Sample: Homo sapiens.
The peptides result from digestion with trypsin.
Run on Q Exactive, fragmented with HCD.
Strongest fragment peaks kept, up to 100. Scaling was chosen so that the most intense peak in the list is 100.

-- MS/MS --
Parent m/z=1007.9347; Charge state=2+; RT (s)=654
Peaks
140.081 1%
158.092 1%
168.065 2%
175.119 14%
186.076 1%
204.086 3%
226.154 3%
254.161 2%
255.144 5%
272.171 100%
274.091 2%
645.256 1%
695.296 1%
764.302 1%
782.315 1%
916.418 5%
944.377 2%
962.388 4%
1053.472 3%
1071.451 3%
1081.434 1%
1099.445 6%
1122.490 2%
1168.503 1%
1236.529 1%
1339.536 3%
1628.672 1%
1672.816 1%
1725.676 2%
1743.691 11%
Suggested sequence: STTDCGGPKDHPLTCDDPR (highly likely)
Mods: none
Cleavages seen: 6 of 18
Peak annotations: 175.12 = y(1), 272.17 = y(2), 916.42 = y(8), 1053.47 = y(9), 1168.50 = y(10), 962.39 = b(10), 1099.45 = b(11), 1628.67 = b(16), 1743.69 = b(17), 158.09 = y(1)-NH3, 254.16 = y(2)-H2O, 255.14 = y(2)-NH3, 944.38 = b(10)-H2O, 1081.43 = b(11)-H2O, 1725.68 = b(17)-H2O, 1071.45 = a(11), 226.15 = internal PK, 645.26 = internal PLTCDD